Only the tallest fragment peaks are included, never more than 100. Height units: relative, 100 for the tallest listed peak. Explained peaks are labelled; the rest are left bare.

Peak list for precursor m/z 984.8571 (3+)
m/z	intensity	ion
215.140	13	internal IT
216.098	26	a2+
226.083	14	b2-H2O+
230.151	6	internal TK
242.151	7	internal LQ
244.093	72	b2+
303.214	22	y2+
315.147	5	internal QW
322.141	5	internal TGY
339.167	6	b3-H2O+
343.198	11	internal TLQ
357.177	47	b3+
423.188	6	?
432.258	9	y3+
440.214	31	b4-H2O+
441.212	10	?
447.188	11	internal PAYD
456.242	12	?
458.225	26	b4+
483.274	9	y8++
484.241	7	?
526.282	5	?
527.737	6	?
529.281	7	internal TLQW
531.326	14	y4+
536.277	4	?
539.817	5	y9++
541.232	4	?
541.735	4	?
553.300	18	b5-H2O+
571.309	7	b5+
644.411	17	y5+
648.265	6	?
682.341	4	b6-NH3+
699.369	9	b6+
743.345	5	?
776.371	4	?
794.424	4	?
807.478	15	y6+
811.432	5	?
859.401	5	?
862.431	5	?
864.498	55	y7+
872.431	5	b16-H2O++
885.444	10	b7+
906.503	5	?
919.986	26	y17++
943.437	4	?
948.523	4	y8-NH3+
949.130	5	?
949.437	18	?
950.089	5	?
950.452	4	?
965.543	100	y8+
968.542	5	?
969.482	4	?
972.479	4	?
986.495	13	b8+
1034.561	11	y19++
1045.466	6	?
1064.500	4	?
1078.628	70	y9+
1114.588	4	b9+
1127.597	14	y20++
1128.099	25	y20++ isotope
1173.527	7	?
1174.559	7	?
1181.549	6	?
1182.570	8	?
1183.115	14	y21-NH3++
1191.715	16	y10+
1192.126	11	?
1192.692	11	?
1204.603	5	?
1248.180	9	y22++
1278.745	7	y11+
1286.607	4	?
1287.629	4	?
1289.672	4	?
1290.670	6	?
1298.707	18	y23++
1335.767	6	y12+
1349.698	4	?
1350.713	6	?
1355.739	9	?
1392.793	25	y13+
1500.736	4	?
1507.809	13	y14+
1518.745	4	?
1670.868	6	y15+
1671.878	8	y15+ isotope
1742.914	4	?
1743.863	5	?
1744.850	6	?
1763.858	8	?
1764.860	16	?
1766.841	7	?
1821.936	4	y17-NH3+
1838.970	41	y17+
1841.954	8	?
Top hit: NEITLQWTKPAYDGGSIITGYIVEKR
Assignment confidence: 0.99
Formula: C134H210N34O41
Error: +3.5 ppm
Backbone bonds with an ion: 22 of 25
Neutral mass: 2951.549 Da
Order taken from the database: N1-E2, P10-A11, K25-R26

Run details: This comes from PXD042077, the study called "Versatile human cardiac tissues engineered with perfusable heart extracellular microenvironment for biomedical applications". Organism(s): Sus scrofa domesticus. Decellularized porcine heart extracellular matrix (HEM) hydrogel, used as a scaffold for engineered human cardiac tissues, was profiled by bottom-up proteomics. The design tests reproducibility across production batches from one donor (A#1–A#3) and across different donor hearts (A, B, C). Conditions of this sample: material: decellularized heart extracellular matrix hydrogel. Proteins were cut into peptides with trypsin. Instrument: Q Exactive HF (fragmentation by HCD).